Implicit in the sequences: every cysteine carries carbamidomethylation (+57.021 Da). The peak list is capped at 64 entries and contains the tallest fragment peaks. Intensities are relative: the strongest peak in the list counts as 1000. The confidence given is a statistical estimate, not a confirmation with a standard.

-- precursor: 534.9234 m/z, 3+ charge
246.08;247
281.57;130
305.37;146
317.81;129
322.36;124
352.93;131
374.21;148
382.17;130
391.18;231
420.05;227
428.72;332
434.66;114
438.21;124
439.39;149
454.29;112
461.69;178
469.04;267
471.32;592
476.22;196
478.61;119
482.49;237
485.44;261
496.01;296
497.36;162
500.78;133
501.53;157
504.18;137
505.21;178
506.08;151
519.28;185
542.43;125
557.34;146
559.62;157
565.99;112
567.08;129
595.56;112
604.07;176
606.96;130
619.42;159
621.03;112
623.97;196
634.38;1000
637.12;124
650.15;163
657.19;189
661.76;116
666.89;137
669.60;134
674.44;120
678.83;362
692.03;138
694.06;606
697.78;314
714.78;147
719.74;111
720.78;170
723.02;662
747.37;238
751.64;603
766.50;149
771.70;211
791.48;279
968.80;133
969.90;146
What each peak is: y(5)+ (634.38), y(12)++ (723.02), b(8)++ (428.72), b(9)++ (485.44), y(6)+ (747.37), y(3)+ (391.18), y(4)+ (519.28), y(13)++ (766.50), y(3)-NH3+ or y(6)++ (374.21), b(13)++ (714.78), b(11)++ (606.96), y(5)++ (317.81), y(7)++ (454.29)
Call: ASISHVTCIDQSER
Posterior probability: 0.99
Chemical formula: C64H107N21O25S | Precursor error: +1.0 ppm | Matched intensity: 28% | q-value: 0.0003 | Protein match: C2CD2L protein (C2CD2L, A7Z071) | Protein positions: 135-148 | Neutral mass: 1601.748 Da

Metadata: Source species: Bos taurus. Sample details: material: brain cortex; health: healthy; treatment: adult (7-12 years). The peptides result from digestion with trypsin. The peptide ions were fragmented by CID; the mass spectrometer was LTQ Orbitrap. Fragments were measured at unit resolution, so match them within 0.5 m/z.